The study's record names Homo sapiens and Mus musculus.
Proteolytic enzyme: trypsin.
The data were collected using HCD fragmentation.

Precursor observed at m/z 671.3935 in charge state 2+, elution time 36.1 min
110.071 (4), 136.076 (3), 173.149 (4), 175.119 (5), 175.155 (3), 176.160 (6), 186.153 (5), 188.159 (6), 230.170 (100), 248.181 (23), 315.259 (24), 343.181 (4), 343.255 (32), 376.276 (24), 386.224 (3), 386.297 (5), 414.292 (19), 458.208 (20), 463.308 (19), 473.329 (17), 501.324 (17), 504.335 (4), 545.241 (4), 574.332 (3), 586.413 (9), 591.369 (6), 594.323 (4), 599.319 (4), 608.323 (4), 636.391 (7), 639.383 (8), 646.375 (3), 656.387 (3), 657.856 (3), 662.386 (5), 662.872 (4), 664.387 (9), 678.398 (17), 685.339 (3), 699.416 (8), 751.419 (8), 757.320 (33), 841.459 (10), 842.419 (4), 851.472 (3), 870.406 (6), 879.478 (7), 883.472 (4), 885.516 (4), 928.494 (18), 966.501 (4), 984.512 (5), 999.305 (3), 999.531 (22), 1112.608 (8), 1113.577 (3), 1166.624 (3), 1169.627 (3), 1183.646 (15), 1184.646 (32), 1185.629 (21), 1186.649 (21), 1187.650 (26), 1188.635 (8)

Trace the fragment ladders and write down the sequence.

The precursor at m/z 671.3935, charge 2+, has a neutral mass of 1340.772 Da.

y-ion series, C-terminus onward, starting at 19.018 (water plus a proton):
y1 376.276: +357.258 = K(+229.16)
y2 463.308: +87.032 = S
y3 591.369: +128.061 = Q
y4 678.398: +87.029 = S
y5 841.459: +163.061 = Y
y6 928.494: +87.035 = S
y7 999.531: +71.037 = A
Between the last y ion and the whole peptide (MH+): 342.25 = L/I with the terminal +229.16

b series (read from the N-terminus; start 1.007, a proton):
b1 343.255: +342.248 = L/I with the terminal +229.16
b2 414.292: +71.037 = A
b3 501.324: +87.032 = S
b4 664.387: +163.063 = Y
b5 751.419: +87.032 = S
b6 879.478: +128.059 = Q
b7 966.501: +87.023 = S
MH+ minus water minus the last b ion: 357.27 = K(+229.16)

The spectrum is assigned to (+229.16)-LASYSQSK(+229.16), calculated mass 1340.771 Da. Telling L from I takes more than these masses.

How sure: 99%
Fragment ions: 136.076 imm Y, 230.170 tag ion, 315.259 a1, 343.255 b1, 376.276 y1, 386.297 a2, 414.292 b2, 463.308 y2, 473.329 a3, 501.324 b3, 591.369 y3, 636.391 a4, 646.375 b4-H2O, 662.386 precursor-H2O 2+, 664.387 b4, 678.398 y4, 751.419 b5, 841.459 y5, 879.478 b6, 928.494 y6, 966.501 b7, 999.531 y7